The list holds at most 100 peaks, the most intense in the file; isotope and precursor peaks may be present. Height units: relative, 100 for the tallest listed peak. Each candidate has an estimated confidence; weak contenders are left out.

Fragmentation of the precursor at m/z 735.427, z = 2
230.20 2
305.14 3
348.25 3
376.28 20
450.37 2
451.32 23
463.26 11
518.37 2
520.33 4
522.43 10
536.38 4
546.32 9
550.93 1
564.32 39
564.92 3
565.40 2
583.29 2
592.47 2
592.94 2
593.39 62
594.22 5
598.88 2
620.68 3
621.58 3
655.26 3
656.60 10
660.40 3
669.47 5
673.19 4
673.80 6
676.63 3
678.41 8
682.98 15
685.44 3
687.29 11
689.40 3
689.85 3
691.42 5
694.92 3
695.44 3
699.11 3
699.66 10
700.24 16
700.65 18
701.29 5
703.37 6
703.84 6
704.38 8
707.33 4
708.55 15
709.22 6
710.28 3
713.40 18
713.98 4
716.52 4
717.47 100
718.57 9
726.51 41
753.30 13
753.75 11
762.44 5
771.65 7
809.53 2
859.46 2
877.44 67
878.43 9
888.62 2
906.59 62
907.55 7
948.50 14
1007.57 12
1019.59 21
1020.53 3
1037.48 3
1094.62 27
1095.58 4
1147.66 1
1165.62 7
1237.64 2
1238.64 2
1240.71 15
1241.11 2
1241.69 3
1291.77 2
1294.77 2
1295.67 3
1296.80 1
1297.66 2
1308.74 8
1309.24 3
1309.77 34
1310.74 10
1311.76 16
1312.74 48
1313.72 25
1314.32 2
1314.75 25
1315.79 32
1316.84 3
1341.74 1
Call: (tmtpro)-ASTPTDAAK(tmtpro)
Reliability: confident, 99%
Chemical formula: C51[13C]14H110N12[15N]4O21
Calculated mass: 1468.8383 Da
Intensity explained: 43%
Cleavages seen: 7 of 8
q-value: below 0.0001
Taxon: Streptomyces formicae
Observed mass: 1468.839 Da
Peak identities: a1 348.25; b1 376.28; y1 451.32; b2 463.26; y2 522.43; a3 536.38; b3-H2O 546.32; b3 564.32; y3 593.39; y3 13C 594.22; y4-NH3 691.42; y4 708.55; parent-H2O++ 726.51; b5 762.44; b6-H2O 859.46; b6 877.44; b6 13C 878.43; y6 906.59; y6 13C 907.55; b7 948.50; y7 1007.57; b8 1019.59; b8 13C 1020.53; y8 1094.62; y8 13C 1095.58

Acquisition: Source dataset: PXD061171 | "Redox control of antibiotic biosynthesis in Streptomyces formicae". The material is from Streptomyces formicae. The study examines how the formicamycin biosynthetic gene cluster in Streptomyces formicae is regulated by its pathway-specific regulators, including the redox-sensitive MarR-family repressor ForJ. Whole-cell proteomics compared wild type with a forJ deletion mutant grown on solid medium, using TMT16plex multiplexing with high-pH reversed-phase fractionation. The sample: material: whole-cell biomass; medium: SFM agar; time: 5 days growth. Cleavage enzyme: trypsin. Instrument: Orbitrap Eclipse (fragmentation by CID). Fragment m/z values are accurate only to about 0.5.